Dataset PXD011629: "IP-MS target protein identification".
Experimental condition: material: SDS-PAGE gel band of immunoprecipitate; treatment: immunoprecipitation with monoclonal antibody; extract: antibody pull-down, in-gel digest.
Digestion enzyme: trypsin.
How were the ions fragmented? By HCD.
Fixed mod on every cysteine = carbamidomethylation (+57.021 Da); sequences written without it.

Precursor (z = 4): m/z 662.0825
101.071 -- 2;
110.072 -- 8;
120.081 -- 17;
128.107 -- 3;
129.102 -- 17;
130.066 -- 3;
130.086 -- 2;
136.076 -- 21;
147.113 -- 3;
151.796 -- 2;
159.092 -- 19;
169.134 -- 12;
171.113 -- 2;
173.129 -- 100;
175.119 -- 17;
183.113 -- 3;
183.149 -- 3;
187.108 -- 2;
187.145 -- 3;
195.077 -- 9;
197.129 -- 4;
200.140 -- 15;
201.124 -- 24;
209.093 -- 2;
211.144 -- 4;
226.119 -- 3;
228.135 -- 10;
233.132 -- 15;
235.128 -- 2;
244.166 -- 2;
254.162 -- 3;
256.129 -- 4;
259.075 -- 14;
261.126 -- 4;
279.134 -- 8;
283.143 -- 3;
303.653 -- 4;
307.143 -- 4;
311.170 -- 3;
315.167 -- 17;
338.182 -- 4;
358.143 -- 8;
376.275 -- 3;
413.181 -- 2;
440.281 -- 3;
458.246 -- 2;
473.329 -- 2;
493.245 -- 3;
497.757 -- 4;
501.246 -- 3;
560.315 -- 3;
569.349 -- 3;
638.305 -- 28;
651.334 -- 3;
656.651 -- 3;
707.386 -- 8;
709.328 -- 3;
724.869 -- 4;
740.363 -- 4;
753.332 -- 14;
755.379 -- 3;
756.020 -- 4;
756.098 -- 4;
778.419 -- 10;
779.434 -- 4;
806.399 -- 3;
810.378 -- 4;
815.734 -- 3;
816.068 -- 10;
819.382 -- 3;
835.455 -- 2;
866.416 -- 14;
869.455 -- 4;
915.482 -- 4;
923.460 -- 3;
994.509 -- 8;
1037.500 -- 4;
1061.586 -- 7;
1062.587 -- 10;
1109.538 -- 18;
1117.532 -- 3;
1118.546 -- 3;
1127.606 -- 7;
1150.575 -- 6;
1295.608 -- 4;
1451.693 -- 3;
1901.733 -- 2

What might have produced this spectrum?
1. SINLPRPDNETLWDKLDHYYR, confident, 99%

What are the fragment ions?
110.072 imm H, 136.076 imm Y, 159.092 imm W, 173.129 a(2), 175.119 y(1), 183.113 b(2)-18, 183.149 int(LP-28), 200.140 int(IN-28), 201.124 b(2), 211.144 int(LP), 228.135 int(IN), 254.162 int(PR), 315.167 b(3), 338.182 y(2), 497.757 y(7)^2, 501.246 y(3), 638.305 y(4), 709.328 int(PRPDNE), 753.332 y(5), 755.379 y(11)^2, 815.734 y(19)^3, 866.416 y(6), 994.509 y(7), 1109.538 y(8), 1295.608 y(9)

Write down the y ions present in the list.
y1, y2, y3, y4, y5, y6, y7, y8, y9, y11 and y19.

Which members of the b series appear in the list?
b2 and b3.

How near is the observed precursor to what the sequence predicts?
Theoretical m/z = 662.0831, thus error = -0.9 ppm.